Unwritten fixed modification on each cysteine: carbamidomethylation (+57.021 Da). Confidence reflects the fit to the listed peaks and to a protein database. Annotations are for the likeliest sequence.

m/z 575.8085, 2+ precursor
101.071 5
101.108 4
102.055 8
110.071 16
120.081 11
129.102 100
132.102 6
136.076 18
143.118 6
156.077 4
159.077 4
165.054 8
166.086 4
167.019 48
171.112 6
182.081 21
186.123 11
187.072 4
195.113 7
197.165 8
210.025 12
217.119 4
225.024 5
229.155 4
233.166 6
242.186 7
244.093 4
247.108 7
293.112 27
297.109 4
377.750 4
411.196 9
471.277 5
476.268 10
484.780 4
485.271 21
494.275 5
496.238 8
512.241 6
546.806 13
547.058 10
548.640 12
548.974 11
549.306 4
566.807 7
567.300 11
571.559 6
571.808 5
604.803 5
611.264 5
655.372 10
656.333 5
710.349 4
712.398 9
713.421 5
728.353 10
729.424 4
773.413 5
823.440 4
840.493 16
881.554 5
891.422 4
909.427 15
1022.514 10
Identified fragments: 182.081 = y1+ +Y, 496.238 = y4+ +GKE, 611.264 = y5+ +D, 909.427 = y8+ +GLQ, 1022.514 = y9+ +L, 242.186 = b2+ +KL, 655.372 = b6+, 712.398 = b7+ +G, 840.493 = b8+ +K, 485.271 = b9++ +E, 293.112 = y2-H2O+, 891.422 = y8-H2O+, 476.268 = b9-H2O++, 101.108 = a1+, 566.807 = precursor-H2O++, 567.300 = precursor-NH3++, 101.071 = imm(Q), 102.055 = imm(E), 136.076 = imm(Y)
Suggested sequence: KLGLQDGKEY
Confidence: 99%
Modified residues: none
Chemical formula: C51H83N13O17
Calculated monoisotopic mass: 1149.6030 Da
Precursor mass error: -0.5 ppm
Share of listed intensity explained: 34%
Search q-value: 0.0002
Taxon: Homo sapiens

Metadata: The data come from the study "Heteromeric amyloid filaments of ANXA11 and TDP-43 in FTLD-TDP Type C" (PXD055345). Taxonomy: Homo sapiens. The sample: material: prefrontal cortex, sarkosyl-insoluble filament extract; clinical group: FTLD-TDP type C; extract: sarkosyl-insoluble, chymotrypsin digest; fraction: 1. Enzyme used for proteolysis: chymotrypsin. Fragmentation was carried out by HCD, with Q Exactive Plus as the instrument.